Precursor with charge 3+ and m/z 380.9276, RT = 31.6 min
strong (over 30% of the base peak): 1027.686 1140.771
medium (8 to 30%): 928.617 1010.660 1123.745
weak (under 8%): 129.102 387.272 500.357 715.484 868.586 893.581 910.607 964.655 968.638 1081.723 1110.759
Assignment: RRLSKLRVL
Estimated confidence: 0.90
Mods: none; Precursor mass error: -0.5 ppm; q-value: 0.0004; From protein: TPR and ankyrin repeat-containing protein 1 (TRANK1, O15050); Position in protein: 1375-1383; Residues the ladder does not order: R1-L3, S4-K5, V8-L9
Assigned peaks: 387.27 is y3, 500.36 is y4, 715.48 is y6, 893.58 is b7-17, 910.61 is b7, 1140.77 is parent

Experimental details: The sample comes from Homo sapiens. Recorded for this sample: strain: ECN90 beta-cell line; material: pancreatic beta cells; treatment: interferon-alpha; fraction: even HPLC fractions pool. Note that the peptides were measured with no protease digestion. The spectra were recorded on Q Exactive HF.